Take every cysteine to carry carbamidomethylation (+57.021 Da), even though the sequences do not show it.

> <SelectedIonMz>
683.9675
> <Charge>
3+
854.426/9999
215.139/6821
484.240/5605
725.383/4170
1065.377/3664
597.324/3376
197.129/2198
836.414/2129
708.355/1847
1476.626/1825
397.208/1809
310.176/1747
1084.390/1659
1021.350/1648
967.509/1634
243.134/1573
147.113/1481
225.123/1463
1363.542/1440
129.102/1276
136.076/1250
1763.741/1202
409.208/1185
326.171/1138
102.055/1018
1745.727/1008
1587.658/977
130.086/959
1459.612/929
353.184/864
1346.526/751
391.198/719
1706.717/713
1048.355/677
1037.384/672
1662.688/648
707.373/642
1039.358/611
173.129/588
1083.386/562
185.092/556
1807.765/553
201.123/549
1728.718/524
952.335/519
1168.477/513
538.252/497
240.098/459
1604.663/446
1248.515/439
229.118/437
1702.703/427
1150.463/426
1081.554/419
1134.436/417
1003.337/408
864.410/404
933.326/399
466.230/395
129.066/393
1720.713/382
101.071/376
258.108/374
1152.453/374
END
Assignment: ELTTEIDNNIEQISSYK + an iron(III) ion in place of three protons (+52.911 Da) (site open)
Estimated probability: 90%
Protein match: Keratin, type I cytoskeletal 10 (KRT10, P13645) | Protein positions: 346-362 | Protein's organism: Homo sapiens | Precursor neutral mass: 2048.881 Da
Fragment assignments: 147.113 = y1; 310.176 = y2; 397.208 = y3; 484.240 = y4; 597.324 = y5; 725.383 = y6; 854.426 = y7; 967.509 = y8; 1081.554 = y9; 1363.542 = y11; 1476.626 = y12; 1706.717 = y14; 1807.765 = y15; 243.134 = b2; 1083.386 = b9; 129.102 = y1-H2O; 130.086 = y1-NH3; 466.230 = y4-H2O; 707.373 = y6-H2O; 708.355 = y6-NH3; 836.414 = y7-H2O; 1587.658 = y13-H2O; 225.123 = b2-H2O; 326.171 = b3-H2O; 1065.377 = b9-H2O; 102.055 = a1; 215.139 = a2; 173.129 = internal-IS-CO; 201.123 = internal-IS; 240.098 = internal-EQ-H2O; 258.108 = internal-EQ; 101.071 = Imm-Q; 136.076 = Imm-Y

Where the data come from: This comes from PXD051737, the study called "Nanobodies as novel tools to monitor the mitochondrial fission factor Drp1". The sample is from Homo sapiens. The sample: strain: HEK293; material: cell lysate pull-down (bound fraction); extract: nanotrap immunoprecipitation. Protease for the digest: trypsin. Instrument for these spectra: Q Exactive HF. Fragment peaks have been charge-reduced to 1+ wherever their charge could be determined.